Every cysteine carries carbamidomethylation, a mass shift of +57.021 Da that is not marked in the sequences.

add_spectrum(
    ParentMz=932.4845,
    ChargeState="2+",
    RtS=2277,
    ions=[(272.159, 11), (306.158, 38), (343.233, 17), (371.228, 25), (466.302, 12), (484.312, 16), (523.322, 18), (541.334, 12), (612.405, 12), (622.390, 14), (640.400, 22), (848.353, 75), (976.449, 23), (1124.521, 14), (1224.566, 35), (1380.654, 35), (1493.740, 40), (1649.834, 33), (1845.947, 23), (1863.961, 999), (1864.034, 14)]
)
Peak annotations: 306.158: y2 | 848.353: y7 | 976.449: y8 | 1224.566: y10 | 1380.654: y12 | 1493.740: y13 | 1649.834: y15 | 272.159: b3 | 371.228: b4 | 484.312: b5 | 541.334: b6 | 640.400: b7 | 466.302: b5-H2O | 523.322: b6-H2O | 622.390: b7-H2O | 343.233: a4 | 612.405: a7 | 1863.961: p
Call: TIGVLGVTFKPNTDDMR
Match confidence: 99%
Formula: C81H134N22O26S; Calculated monoisotopic mass: 1862.9560 Da; Matched intensity: 97%; Bonds covered: 9 of 16; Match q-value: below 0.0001; Order not shown by the fragments: T1-I2, T8-F9, P11-D15, M16-R17

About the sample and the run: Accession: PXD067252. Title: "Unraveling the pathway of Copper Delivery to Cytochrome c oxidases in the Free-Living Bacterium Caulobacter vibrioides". Source species: Caulobacter vibrioides NA1000. Sample conditions: strain: NA1000; material: whole cells. Proteins were digested with trypsin. Data were collected on timsTOF Pro.